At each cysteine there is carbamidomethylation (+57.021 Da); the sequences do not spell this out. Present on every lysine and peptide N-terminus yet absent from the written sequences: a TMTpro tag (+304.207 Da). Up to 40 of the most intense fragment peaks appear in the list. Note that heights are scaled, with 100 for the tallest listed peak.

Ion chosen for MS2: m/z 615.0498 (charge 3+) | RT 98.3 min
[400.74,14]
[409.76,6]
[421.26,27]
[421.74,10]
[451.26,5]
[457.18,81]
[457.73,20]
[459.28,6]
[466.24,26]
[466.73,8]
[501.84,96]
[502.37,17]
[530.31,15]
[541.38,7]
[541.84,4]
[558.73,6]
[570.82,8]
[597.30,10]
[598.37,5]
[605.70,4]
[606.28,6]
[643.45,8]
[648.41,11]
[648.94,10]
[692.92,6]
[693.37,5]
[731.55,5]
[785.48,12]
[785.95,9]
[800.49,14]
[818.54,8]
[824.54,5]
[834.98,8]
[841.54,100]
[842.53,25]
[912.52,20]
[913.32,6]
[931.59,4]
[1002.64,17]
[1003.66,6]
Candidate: ITVLSIAPTIANAVR - 99%
Share of listed intensity explained: 72%; Cleavages seen: 9 of 14; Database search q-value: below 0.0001; Protein match: Ribose-phosphate pyrophosphokinase (prs, A0A291QA31); Protein's organism: Streptomyces formicae; Residues whose order the peaks leave open: I1-L4, P8-T9, N12-A13
Peak annotations: 421.26 -> y8^2+; 457.18 -> y9^2+; 459.28 -> y4; 501.84 -> b7^2+; 530.31 -> y5; 541.38 -> b8-18^2+; 643.45 -> y6; 648.41 -> b10-18^2+; 692.92 -> b11^2+; 731.55 -> b4; 785.48 -> b13^2+; 800.49 -> b5-18; 818.54 -> b5; 834.98 -> b14^2+; 841.54 -> y8; 842.53 -> y8 13C; 912.52 -> y9; 931.59 -> b6; 1002.64 -> b7; 1003.66 -> b7 13C

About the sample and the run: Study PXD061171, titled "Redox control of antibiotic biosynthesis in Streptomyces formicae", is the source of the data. Species: Streptomyces formicae. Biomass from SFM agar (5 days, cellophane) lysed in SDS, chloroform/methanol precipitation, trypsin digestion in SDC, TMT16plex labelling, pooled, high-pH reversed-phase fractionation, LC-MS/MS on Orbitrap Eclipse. Conditions of this sample: material: whole-cell biomass; medium: SFM agar; time: 5 days growth. The proteins had been digested by trypsin. Instrument and fragmentation method: Orbitrap Eclipse, CID. Fragment tolerance: 0.5 m/z.